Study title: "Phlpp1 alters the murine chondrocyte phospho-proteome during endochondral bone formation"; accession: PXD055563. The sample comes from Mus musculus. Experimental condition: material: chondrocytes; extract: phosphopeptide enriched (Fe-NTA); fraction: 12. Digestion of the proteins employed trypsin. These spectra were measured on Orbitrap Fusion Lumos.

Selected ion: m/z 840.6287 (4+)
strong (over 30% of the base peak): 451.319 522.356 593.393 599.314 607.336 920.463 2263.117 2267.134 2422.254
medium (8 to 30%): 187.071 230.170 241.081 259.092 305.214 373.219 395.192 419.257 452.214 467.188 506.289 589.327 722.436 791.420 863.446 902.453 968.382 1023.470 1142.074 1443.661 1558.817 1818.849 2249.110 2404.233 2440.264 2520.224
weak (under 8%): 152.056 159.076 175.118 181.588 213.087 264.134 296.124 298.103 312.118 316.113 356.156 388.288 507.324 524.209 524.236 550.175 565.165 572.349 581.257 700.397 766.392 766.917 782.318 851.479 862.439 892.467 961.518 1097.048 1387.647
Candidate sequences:
* (+304.21)-NSTPSEPDS(+79.97)GQGPPAEEEEGEEEAAK(+304.21), very likely
Modified residues: a TMTpro tag on the N-terminus, phosphorylation on S9 and a TMTpro tag on K26; Formula: C123[13C]14H214N31[15N]4O60P; Calculated monoisotopic mass: 3358.4859 Da; Mass error: -0.1 ppm; Share of listed intensity explained: 44%; Source protein: Hepatoma-derived growth factor (Hdgf, P51859); Protein positions: 198-223; Observed mass: 3358.486 Da; Order taken from the database: P4-S5, P7-G12, P13-E21
Interpreted peaks: 522.356 = y2, 920.463 = b6, 451.319 = y1, 607.336 = b3, 593.393 = y3, 722.436 = y4, 791.420 = b5, 902.453 = b6-18, 506.289 = b2, 419.257 = b1, 1443.661 = b12-98, 305.214 = whole tag, 395.192 = internal PPAE, 589.327 = b3-18, 1818.849 = y14, 524.236 = internal PPAEE, 892.467 = a6, 851.479 = y5, 565.165 = internal PDS(+79.97)GQ, 316.113 = internal EEG, 298.103 = internal EEG-18